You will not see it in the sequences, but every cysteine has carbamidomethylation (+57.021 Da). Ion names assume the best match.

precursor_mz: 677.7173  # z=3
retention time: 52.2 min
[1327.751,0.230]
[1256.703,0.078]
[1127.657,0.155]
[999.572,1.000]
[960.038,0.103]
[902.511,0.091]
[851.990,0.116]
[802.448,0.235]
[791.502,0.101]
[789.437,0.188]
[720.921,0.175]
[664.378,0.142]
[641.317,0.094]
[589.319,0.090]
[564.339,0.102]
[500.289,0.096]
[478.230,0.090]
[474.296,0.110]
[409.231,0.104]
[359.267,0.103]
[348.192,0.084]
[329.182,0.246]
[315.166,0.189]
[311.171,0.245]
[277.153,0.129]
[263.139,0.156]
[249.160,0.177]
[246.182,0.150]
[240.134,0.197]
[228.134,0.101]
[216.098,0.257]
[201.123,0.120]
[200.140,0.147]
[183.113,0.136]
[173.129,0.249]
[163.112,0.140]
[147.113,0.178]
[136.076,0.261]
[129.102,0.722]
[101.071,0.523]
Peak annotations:
  147.113 y1
  246.182 y2
  359.267 y3
  474.296 y4
  589.319 y5
  789.437 y7
  902.511 y8
  999.572 y9
  500.289 y9(2+)
  1127.657 y10
  564.339 y10(2+)
  1256.703 y11
  1327.751 y12
  664.378 y12(2+)
  720.921 y13(2+)
  802.448 y14(2+)
  851.990 y15(2+)
  201.123 b2
  329.182 b3
  129.102 y1-H2O
  183.113 b2-H2O
  311.171 b3-H2O
  173.129 a2
  200.140 int QV-CO
  216.098 int SQ
  228.134 int QV
  249.160 int YI-CO
  263.139 int VY
  277.153 int YI
  315.166 int SQV
  348.192 int YIA
  478.230 int SQVY
  641.317 int PLSIDD
  101.071 immonium Q
  136.076 immonium Y
Rank 1: LSQVYIAEKPLSIDDIVK
Confidence: almost certain
Other possibilities: none in contention
Chemical formula: C93H155N21O29 | Calculated mass: 2030.1300 Da | Backbone bonds with an ion: 15 of 17 | Neutral mass: 2030.130 Da

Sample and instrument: Cleaved with trypsin. Instrument: Q Exactive; fragmentation: HCD.